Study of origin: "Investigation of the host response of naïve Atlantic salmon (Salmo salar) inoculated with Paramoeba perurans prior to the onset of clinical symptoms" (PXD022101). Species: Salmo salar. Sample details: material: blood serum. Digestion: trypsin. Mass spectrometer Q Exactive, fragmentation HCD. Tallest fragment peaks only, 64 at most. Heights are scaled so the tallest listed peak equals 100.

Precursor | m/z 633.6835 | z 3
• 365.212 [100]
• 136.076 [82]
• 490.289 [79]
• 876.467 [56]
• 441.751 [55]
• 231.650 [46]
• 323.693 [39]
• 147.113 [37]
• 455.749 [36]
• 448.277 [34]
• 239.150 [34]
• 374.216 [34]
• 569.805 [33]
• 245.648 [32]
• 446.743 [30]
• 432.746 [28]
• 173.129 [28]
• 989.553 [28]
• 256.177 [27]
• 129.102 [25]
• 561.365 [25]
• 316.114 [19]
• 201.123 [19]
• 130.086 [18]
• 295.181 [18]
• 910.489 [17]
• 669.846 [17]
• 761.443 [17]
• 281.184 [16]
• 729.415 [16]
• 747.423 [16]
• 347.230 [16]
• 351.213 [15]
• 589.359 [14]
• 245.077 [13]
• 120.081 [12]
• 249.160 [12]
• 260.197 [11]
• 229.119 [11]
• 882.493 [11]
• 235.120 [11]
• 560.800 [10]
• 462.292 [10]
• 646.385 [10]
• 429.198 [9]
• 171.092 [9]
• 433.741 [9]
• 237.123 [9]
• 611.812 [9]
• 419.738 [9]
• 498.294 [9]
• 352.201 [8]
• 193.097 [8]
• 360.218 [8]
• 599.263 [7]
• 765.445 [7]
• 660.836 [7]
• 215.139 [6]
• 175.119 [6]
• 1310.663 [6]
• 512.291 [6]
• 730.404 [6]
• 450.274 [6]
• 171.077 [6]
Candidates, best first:
  VRPHVGTYLDEAITSIK [99%]
Formula: C85H139N23O26; Calculated mass: 1898.0262 Da; Precursor mass error: +1.3 ppm; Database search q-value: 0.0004; Observed mass: 1898.029 Da; Specificity: one end was not made by the enzyme; Residues whose order the peaks leave open: V1-R2, P3-H4, E11-A12
Ion assignments: 147.113 is y1 +K, 260.197 is y2 +I, 347.230 is y3 +S, 448.277 is y4 +T, 561.365 is y5 +I, 281.184 is y5++, 761.443 is y7 +EA, 876.467 is y8 +D, 989.553 is y9 +L, 256.177 is b2 +VR, 490.289 is b4 +PH, 245.648 is b4++, 589.359 is b5 +V, 295.181 is b5++, 646.385 is b6 +G, 323.693 is b6++, 747.423 is b7 +T, 374.216 is b7++, 910.489 is b8 +Y, 455.749 is b8++, 512.291 is b9++ +L, 569.805 is b10++ +D, 669.846 is b12++ +EA, 129.102 is y1-H2O, 130.086 is y1-NH3, 239.150 is b2-NH3, 120.081 is b2-NH3++, 729.415 is b7-H2O, 730.404 is b7-NH3, 365.212 is b7-H2O++, 446.743 is b8-H2O++, 560.800 is b10-H2O++, 660.836 is b12-H2O++, 462.292 is a4, 882.493 is a8, 173.129 is int SI-CO, 201.123 is int SI, 215.139 is int IT, 229.119 is int LD, 235.120 is int PH, 245.077 is int DE, 316.114 is int DEA, 429.198 is int LDEA, 136.076 is Y immonium